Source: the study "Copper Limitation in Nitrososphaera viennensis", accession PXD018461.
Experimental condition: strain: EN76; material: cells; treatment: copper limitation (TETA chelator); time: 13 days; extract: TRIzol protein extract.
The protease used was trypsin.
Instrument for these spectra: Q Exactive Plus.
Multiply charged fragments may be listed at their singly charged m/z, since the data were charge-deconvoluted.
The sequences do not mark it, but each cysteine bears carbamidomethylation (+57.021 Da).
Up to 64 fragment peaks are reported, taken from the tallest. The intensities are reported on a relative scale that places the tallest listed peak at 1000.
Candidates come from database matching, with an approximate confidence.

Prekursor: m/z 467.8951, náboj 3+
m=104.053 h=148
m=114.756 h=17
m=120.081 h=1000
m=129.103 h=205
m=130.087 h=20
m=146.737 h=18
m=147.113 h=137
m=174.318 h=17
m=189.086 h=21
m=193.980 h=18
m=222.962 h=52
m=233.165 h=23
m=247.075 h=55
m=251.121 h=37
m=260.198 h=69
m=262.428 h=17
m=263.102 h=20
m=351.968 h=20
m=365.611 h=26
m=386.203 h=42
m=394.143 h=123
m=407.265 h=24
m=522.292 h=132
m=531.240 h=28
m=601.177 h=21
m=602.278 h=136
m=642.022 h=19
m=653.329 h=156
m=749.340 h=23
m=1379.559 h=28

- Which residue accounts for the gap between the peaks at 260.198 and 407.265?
  Spacing 147.067 -> phenylalanine (F), residue mass 147.068.

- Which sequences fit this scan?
  1. SEKADAFMDFIK - confident

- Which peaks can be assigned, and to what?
  F immonium: 120.081
y1-18: 129.103
y5: 653.329
M immonium: 104.053
y1: 147.113
b6: 602.278
y4: 522.292
internal FMD: 394.143
y2: 260.198
internal MD: 247.075
internal KADA: 386.203
b5: 531.240
y3: 407.265
b7: 749.340
a2: 189.086
internal DF: 263.102
y1-17: 130.087

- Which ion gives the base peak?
  It is F immonium at m/z 120.081: the immonium ion of phenylalanine.

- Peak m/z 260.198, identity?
  m/z 260.198 is identified as y2, representing the last 2 residues (IK), charge 1+.

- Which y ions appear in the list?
  y1, y2, y3, y4 and y5.